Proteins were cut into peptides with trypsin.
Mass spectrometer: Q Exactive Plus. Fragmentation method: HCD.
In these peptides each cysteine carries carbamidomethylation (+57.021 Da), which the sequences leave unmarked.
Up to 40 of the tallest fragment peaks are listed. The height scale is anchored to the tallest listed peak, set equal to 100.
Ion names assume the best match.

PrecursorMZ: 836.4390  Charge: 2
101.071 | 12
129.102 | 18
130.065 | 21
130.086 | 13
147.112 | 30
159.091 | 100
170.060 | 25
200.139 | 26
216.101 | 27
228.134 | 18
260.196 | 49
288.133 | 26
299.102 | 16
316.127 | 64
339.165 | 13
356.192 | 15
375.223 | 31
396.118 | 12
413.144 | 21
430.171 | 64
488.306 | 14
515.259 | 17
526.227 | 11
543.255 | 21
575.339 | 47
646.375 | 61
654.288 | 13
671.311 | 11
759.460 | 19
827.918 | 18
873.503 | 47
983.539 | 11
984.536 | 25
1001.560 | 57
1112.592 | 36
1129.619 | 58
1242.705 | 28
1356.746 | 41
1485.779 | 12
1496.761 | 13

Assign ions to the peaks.
ion	m/z
y1	147.11
y2	260.20
y3	375.22
y4	488.31
y5	575.34
y6	646.38
y7	759.46
y8	873.50
y9	1001.56
y10	1129.62
y11	1242.71
y12	1356.75
y13	1485.78
b2	316.13
b3	430.17
b4	543.26
b5	671.31
y1-H2O	129.10
y1-NH3	130.09
y9-NH3	984.54
y10-NH3	1112.59
b3-NH3	413.14
b4-NH3	526.23
b5-NH3	654.29
a2	288.13
a4	515.26
p-NH3++	827.92
internal-NL-CO	200.14
internal-NL	228.13
internal-NLQ	356.19
imm Q	101.07
imm W	159.09

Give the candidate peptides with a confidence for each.
WENLQQNIASLDIK
Estimated confidence: very strong
Also possible: n/a